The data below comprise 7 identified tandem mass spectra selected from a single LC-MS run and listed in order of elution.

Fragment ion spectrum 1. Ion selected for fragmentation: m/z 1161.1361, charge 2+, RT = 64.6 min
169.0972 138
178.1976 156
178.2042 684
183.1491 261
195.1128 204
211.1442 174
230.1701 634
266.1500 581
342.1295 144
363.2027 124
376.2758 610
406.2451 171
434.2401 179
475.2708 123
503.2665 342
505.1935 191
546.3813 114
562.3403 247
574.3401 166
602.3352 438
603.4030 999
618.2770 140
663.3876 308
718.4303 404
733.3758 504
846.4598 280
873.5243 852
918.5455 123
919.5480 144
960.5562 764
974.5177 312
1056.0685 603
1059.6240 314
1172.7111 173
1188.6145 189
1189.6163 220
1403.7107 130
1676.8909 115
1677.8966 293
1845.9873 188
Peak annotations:
376.2758: y1
546.3813: y3
603.4030: y4
718.4303: y5
918.5455: y7
503.2665: b3
602.3352: b4
733.3758: b5
846.4598: b6
974.5177: b7
1188.6145: b9
475.2708: a3
574.3401: a4
230.1701: whole tag
919.5480: y7 M+1
1189.6163: b9 M+1
Proposed peptide: (+229.16)-EGSVMLQVDVDTVN(+0.98)GGLK(+229.16) at M+1
Reliability: strong
Other contenders: -
Theoretical neutral mass: 2319.2398 Da; Precursor neutral mass: 2320.258 Da (M+1 peak)

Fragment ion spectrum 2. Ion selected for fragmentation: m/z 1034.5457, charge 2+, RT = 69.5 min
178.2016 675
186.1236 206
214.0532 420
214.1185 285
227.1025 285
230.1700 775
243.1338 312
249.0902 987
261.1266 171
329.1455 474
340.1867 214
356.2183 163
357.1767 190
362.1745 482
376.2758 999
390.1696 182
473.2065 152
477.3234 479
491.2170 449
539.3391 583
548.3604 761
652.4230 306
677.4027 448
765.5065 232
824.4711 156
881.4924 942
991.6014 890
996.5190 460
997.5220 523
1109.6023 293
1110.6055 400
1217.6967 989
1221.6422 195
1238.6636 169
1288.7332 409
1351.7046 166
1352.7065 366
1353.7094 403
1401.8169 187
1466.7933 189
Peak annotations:
376.2758: y1
477.3234: y2
548.3604: y3
677.4027: y4
824.4711: y5
881.4924: y6
996.5190: y7
1109.6023: y8
1351.7046: y10
249.0902: b2
362.1745: b3
491.2170: b4
473.2065: b4-H2O
356.2183: LEL internal
357.1767: QLD internal
390.1696: M(+15.99)LE internal
230.1700: whole tag
997.5220: y7 M+1
1110.6055: y8 M+1
Proposed peptide: TM(+15.99)LELLNQLDGFEATK(+229.16)
Reliability: very strong
Other contenders: -
Theoretical neutral mass: 2067.0761 Da; Precursor neutral mass: 2067.077 Da

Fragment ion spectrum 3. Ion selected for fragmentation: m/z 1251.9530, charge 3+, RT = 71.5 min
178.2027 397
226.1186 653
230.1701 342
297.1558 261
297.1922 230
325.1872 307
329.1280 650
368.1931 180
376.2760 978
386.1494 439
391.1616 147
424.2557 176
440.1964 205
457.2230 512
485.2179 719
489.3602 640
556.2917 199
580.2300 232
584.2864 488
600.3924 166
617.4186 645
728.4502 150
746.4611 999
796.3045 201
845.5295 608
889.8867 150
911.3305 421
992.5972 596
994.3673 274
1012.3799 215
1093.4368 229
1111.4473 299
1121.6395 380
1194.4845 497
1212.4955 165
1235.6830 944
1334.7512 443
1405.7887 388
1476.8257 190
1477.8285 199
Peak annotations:
376.2760: y1
489.3602: y2
617.4186: y3
746.4611: y4
845.5295: y5
992.5972: y6
1121.6395: y7
1235.6830: y8
1334.7512: y9
1405.7887: y10
1476.8257: y11
329.1280: b3
386.1494: b4
485.2179: b5
584.2864: b6
600.3924: y3-NH3
728.4502: y4-H2O
457.2230: a5
556.2917: a6
226.1186: PQ internal
297.1558: PQA internal
325.1872: PAGV internal
368.1931: PQAA internal
391.1616: NEF internal
424.2557: PAGVV internal
580.2300: PAC(+57.02)HN internal
230.1701: whole tag
1477.8285: y11 M+1
Proposed peptide: C(+57.02)PAGVVPAC(+57.02)HNSEDTVTISGPQAAVNEFVEQLK(+229.16)
Reliability: strong
Other contenders: -
Theoretical neutral mass: 3752.8341 Da; Precursor neutral mass: 3752.837 Da

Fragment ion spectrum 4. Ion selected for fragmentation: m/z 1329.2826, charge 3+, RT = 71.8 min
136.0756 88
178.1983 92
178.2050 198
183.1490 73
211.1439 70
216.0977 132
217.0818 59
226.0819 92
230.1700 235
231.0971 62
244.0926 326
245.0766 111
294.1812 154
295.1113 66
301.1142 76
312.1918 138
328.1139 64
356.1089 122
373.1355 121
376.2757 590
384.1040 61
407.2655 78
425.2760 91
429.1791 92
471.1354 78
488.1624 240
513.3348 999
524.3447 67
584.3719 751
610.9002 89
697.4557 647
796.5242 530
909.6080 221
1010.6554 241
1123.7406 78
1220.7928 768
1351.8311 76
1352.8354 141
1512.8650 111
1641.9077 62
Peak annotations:
376.2757: y1
513.3348: y2
584.3719: y3
697.4557: y4
796.5242: y5
909.6080: y6
1010.6554: y7
1123.7406: y8
1220.7928: y9
610.9002: y9++
1351.8311: y10
244.0926: b2
373.1355: b3
488.1624: b4
226.0819: b2-H2O
356.1089: b3-NH3
471.1354: b4-NH3
216.0977: a2
183.1490: PL-CO internal
211.1439: PL internal
217.0818: TD internal
231.0971: ET internal
245.0766: ED internal
294.1812: PLT-H2O internal
295.1113: M(+15.99)F internal
301.1142: GDQ internal
312.1918: PLT internal
425.2760: PLTI internal
524.3447: PLTIV internal
136.0756: immonium Y
230.1700: whole tag
Proposed peptide: NEEDVGAGDQGLM(+15.99)FGYATDETEEC(+57.02)MPLTIVLAHK(+229.16)
Reliability: strong
Other contenders: -
Theoretical neutral mass: 3984.8270 Da; Precursor neutral mass: 3984.826 Da

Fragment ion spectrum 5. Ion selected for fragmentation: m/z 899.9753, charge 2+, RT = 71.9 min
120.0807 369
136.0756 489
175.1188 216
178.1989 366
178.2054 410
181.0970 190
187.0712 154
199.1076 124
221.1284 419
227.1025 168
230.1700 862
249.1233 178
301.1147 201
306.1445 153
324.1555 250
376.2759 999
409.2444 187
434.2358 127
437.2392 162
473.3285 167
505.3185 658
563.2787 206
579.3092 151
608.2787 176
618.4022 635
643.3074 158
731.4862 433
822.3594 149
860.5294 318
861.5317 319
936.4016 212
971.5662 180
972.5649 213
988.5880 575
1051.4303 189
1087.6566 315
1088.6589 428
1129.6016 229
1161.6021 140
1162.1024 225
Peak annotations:
376.2759: y1
505.3185: y2
618.4022: y3
731.4862: y4
860.5294: y5
988.5880: y6
1087.6566: y7
249.1233: b2
306.1445: b3
971.5662: y6-NH3
1051.4303: b9-NH3
221.1284: a2
187.0712: GE internal
301.1147: GEN internal
120.0807: immonium F
136.0756: immonium Y
230.1700: whole tag
861.5317: y5 M+1
972.5649: y6-NH3 M+1
1088.6589: y7 M+1
Proposed peptide: TFGENYVQELLEK(+229.16)
Reliability: very strong
Other contenders: -
Theoretical neutral mass: 1797.9352 Da; Precursor neutral mass: 1797.936 Da

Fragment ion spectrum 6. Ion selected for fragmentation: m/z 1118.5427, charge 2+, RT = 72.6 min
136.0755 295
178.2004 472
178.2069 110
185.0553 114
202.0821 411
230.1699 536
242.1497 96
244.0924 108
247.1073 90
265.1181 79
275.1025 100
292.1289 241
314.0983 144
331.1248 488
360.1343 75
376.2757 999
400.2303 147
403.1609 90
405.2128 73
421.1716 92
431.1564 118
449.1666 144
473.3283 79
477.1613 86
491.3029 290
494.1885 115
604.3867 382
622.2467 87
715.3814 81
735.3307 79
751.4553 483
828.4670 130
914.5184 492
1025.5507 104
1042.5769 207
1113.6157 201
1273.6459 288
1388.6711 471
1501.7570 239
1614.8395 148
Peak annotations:
376.2757: y1
491.3029: y2
604.3867: y3
751.4553: y4
914.5184: y5
1042.5769: y6
1113.6157: y7
1273.6459: y8
1388.6711: y9
1501.7570: y10
1614.8395: y11
202.0821: b2
331.1248: b3
494.1885: b4
622.2467: b5
735.3307: b6
1025.5507: y6-NH3
185.0553: b2-NH3
314.0983: b3-NH3
477.1613: b4-NH3
242.1497: QL internal
244.0924: NE internal
292.1289: YQ internal
360.1343: C(+57.02)AQ internal
403.1609: EYQ-H2O internal
405.2128: YQL internal
421.1716: EYQ internal
136.0755: immonium Y
230.1699: whole tag
Proposed peptide: SNEYQLIDC(+57.02)AQYFLDK(+229.16)
Reliability: very strong
Other contenders: -
Theoretical neutral mass: 2235.0721 Da; Precursor neutral mass: 2235.071 Da

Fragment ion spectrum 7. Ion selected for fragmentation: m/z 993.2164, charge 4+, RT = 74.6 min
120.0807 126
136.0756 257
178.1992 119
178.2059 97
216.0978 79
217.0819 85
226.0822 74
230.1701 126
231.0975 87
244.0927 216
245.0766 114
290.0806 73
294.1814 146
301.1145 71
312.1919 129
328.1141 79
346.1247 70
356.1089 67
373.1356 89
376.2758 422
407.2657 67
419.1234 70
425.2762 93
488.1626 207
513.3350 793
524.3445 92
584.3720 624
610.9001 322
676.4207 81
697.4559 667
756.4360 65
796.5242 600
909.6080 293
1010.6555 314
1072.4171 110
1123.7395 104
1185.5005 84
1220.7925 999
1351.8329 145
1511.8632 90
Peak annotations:
376.2758: y1
513.3350: y2
584.3720: y3
697.4559: y4
796.5242: y5
909.6080: y6
1010.6555: y7
1123.7395: y8
1220.7925: y9
610.9001: y9++
1351.8329: y10
676.4207: y10++
1511.8632: y11
756.4360: y11++
244.0927: b2
373.1356: b3
488.1626: b4
1072.4171: b11
1185.5005: b12
226.0822: b2-H2O
356.1089: b3-NH3
216.0978: a2
217.0819: TD internal
231.0975: ET internal
245.0766: ED internal
290.0806: EC(+57.02) internal
294.1814: PLT-H2O internal
301.1145: GDQ internal
312.1919: PLT internal
328.1141: TDE-H2O internal
346.1247: TDE internal
419.1234: EEC(+57.02) internal
425.2762: PLTI internal
524.3445: PLTIV internal
120.0807: immonium F
136.0756: immonium Y
230.1701: whole tag
Proposed peptide: NEEDVGAGDQGLMFGYATDETEEC(+57.02)MPLTIVLAHK(+229.16)
Reliability: strong
Other contenders: -
Theoretical neutral mass: 3968.8321 Da; Precursor neutral mass: 3968.836 Da

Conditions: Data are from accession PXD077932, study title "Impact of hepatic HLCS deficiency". Taxonomy: Mus musculus. Conditions of this sample: run type: fraction series; material: liver; genotype: Hlcs floxed; time: 24 h fasted; tmt mix: eGFP-injected control and iCre-injected Hlcs liver knockout; fraction: 14. Proteolysis: trypsin. Spectra were acquired by HCD fragmentation; the instrument was Orbitrap Fusion Lumos.